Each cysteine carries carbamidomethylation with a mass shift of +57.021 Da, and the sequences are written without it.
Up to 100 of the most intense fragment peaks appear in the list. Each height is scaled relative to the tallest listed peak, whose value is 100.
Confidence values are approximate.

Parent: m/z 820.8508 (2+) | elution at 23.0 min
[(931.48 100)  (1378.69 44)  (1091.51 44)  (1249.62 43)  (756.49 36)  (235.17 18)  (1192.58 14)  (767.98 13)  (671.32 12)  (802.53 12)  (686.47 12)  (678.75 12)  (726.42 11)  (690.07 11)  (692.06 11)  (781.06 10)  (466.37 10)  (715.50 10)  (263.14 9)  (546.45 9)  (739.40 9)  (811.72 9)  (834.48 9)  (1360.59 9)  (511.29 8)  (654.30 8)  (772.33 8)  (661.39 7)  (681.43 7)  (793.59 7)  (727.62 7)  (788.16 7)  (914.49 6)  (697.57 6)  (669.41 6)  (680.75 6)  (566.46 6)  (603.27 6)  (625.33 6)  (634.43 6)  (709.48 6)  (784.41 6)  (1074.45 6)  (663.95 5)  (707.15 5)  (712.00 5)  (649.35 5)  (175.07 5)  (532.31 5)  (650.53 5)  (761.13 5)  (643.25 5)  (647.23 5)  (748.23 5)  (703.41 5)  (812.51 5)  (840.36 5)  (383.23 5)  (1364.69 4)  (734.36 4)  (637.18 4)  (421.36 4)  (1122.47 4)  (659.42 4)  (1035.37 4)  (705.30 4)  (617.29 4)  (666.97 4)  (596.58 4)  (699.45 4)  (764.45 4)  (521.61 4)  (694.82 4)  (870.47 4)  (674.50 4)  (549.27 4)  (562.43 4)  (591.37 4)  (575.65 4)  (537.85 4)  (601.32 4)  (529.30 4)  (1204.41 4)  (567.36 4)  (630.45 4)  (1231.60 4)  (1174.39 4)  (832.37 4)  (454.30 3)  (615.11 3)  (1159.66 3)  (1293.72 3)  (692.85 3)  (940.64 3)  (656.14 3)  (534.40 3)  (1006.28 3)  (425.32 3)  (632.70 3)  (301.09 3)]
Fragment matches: y3 at 383.23 | y4 at 454.30 | y5 at 511.29 | y6 at 671.32 | y7 at 834.48 | y8 at 931.48 | y8 2+ at 466.37 | y9 at 1091.51 | y9 2+ at 546.45 | y10 at 1192.58 | y11 at 1249.62 | y11 2+ at 625.33 | y12 at 1378.69 | y12 2+ at 690.07 | y13 2+ at 739.40 | b2 at 263.14 | y6-NH3 at 654.30 | y8-NH3 at 914.49 | y9-NH3 at 1074.45 | y11-H2O at 1231.60 | y12-H2O at 1360.59 | b5-H2O at 532.31 | a2 at 235.17 | a4 at 421.36 | p-H2O 2+ at 811.72
Suggested sequence: YVEGTCPYCGAHAR (prob. 99%)
Mods: only the fixed ones | Formula: C69H101N21O22S2 | Monoisotopic mass: 1639.6871 Da | Explained intensity: 48% | Observed mass: 1639.687 Da | Residues the ladder does not order: H12-R14

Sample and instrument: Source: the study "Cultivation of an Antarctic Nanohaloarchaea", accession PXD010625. Sample details: run type: fraction series; organism: Candidatus Nanohaloarchaeum antarcticus with Halorubrum lacusprofundi (enrichment co-culture); material: cells (whole cell protein extract); extract: SDS-PAGE gel slice, in-gel trypsin digest; fraction: gel slice 95-175 kDa. Protease used: trypsin. These spectra were measured on Orbitrap Fusion Lumos. Fragments were measured at unit resolution, so match them within 0.5 m/z.